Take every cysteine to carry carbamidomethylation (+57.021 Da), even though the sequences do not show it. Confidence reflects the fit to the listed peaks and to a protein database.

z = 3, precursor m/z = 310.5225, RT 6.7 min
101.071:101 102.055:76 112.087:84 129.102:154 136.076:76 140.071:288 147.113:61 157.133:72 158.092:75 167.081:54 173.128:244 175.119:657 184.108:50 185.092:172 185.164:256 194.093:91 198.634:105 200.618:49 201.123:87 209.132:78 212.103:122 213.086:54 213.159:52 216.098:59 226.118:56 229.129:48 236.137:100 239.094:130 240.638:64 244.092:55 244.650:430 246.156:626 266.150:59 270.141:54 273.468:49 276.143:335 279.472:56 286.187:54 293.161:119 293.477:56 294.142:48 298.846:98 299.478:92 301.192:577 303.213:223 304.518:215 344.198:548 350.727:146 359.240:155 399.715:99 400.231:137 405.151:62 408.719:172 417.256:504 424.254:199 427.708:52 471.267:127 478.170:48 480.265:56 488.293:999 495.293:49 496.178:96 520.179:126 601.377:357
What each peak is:
101.071 → a1
112.087 → R-17 immonium
158.092 → y1-17
173.128 → int. TV-28
175.119 → y1
185.164 → int. VI-28
200.618 → y3-17^2
201.123 → int. TV
209.132 → y3^2
212.103 → b2-18
213.086 → b2-17
213.159 → int. VI
236.137 → y4-17^2
244.650 → y4^2
286.187 → y2-17
301.192 → y5^2
303.213 → y2
304.518 → precursor-18^3
350.727 → y6^2
400.231 → y3-17
417.256 → y3
424.254 → b4-18
471.267 → y4-17
488.293 → y4
495.293 → b5-18
601.377 → y5
Candidates:
  QTVIANKR | 0.99
Formula: C39H72N14O12
Theoretical neutral mass: 928.5454 Da
Precursor error: +0.3 ppm
Intensity explained: 56%
Bonds covered: 6 of 7
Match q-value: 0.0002
Protein match: Branched-chain-amino-acid aminotransferase (AXG93_3719s1140, A0A176VQ00)
Protein positions: 205-212
Measured neutral mass: 928.546 Da
Stretches of unproven order: Q1-T2

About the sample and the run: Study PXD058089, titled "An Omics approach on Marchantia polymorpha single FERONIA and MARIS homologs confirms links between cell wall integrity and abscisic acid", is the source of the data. Taxonomy: Marchantia polymorpha. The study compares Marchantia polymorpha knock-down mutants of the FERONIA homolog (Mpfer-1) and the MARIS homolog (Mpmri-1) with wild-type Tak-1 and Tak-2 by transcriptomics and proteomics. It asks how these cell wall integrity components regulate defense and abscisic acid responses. Conditions of this sample: run type: fraction series; material: thallus with rhizoids; pooled conditions: Tak-1, Tak-2, Mpfer-1, Mpmri-1; extract: strong cation exchange fractionation; fraction: SCX fraction 8. Digestion was done with trypsin. Instrument: Q Exactive Plus (fragmentation by HCD).